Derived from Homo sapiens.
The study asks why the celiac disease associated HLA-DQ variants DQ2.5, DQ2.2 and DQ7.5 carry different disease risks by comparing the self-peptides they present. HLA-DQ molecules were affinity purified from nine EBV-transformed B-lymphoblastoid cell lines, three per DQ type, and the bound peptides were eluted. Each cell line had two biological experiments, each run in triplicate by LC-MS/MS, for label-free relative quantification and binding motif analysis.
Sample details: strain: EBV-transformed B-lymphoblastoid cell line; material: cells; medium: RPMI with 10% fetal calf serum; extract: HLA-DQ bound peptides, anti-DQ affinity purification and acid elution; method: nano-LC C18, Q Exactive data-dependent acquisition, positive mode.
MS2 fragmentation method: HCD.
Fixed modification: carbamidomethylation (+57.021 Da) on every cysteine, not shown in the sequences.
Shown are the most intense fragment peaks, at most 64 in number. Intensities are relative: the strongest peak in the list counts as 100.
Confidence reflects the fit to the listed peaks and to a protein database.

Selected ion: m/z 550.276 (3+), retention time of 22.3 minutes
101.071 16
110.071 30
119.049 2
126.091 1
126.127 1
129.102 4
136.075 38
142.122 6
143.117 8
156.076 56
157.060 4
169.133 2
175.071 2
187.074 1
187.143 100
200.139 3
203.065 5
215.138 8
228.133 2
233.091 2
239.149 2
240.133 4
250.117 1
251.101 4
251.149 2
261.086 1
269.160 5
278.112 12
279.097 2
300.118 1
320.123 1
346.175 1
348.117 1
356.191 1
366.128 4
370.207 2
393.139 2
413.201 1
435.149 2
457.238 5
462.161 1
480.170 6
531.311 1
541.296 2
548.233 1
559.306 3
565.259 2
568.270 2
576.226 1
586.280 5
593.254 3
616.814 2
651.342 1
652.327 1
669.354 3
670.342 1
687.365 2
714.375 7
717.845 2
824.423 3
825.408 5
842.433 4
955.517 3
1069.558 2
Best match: TLSDYNIQKESTLH
Estimated confidence: 0.99
Next best: nothing close
Elemental formula: C71H113N19O26
Order taken from the database: T1-L2, S3-D4
Fragment assignments: 101.071 [immonium Q]; 110.071 [immonium H]; 136.075 [immonium Y]; 156.076 [y1]; 175.071 [internal-SD-CO]; 187.143 [a2]; 200.139 [internal-NI-CO]; 203.065 [internal-SD]; 215.138 [b2]; 228.133 [internal-NI]; 250.117 [internal-YN-CO]; 251.101 [internal-DY-CO]; 251.149 [y2-H2O]; 269.160 [y2]; 278.112 [internal-YN]; 279.097 [internal-DY]; 348.117 [internal-SDY-H2O]; 356.191 [internal-NIQ]; 366.128 [internal-SDY]; 370.207 [y3]; 393.139 [internal-DYN]; 457.238 [y4]; 480.170 [internal-SDYN]; 568.270 [y5-H2O]; 586.280 [y5]; 616.814 [y10^2]; 714.375 [y6]; 717.845 [y12^2]; 824.423 [y7-H2O]; 825.408 [y7-NH3]; 842.433 [y7]; 955.517 [y8]; 1069.558 [y9]